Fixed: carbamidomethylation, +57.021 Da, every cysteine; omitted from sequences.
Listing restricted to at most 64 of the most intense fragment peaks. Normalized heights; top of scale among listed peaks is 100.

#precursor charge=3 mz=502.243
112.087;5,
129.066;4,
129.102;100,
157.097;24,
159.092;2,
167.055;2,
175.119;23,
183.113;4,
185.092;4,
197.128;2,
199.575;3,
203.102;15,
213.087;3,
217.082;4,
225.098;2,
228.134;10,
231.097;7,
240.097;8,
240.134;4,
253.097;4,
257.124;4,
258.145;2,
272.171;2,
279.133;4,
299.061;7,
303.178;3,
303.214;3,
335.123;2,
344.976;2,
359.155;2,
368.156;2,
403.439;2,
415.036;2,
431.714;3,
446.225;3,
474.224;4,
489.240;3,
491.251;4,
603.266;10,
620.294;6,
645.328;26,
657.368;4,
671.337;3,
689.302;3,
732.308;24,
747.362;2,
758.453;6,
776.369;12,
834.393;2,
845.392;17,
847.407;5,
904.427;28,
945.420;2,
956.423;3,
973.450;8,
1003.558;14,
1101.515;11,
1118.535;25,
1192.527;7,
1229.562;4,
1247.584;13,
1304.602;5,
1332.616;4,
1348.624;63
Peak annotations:
175.119  y1 +R
491.251  y3 +CR
620.294  y4 +E
431.714  y6(2+) +IE
1118.535  y8 +QQ
1247.584  y9 +E
1348.624  y10 +T
157.097  b2 +GV
258.145  b3 +T
474.224  y3-17
603.266  y4-17
732.308  y5-17
845.392  y6-17
973.450  y7-17
1101.515  y8-17
1229.562  y9-18
240.134  b3-18
129.102  a2
203.102  TE-28 internal
213.087  TE-18 internal
231.097  TE internal
257.124  QQ internal
359.155  TEQ internal
112.087  imm. R-17
Assignment: GVTEQQIEECRR (0.99)
Molecular formula: C59H101N21O23S; Calculated monoisotopic mass: 1503.7100 Da; Matched intensity: 65%; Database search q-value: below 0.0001; Neutral mass: 1503.707 Da; Order not shown by the fragments: G1-V2, I7-E8, C10-R11
Probable co-eluting peptide: VGAMGVQGER, 2+, precursor 502.25. Ions: b3 228.134, y4 489.240, y6 645.328, y7 776.369, y8 847.407, y9 904.427

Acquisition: This one is from Schistosoma mansoni. Recorded for this sample: material: esophageal fragment of adult worm; time: adult, 45 days after mouse infection. The proteins underwent trypsin digestion. MS/MS acquired on Q Exactive HF.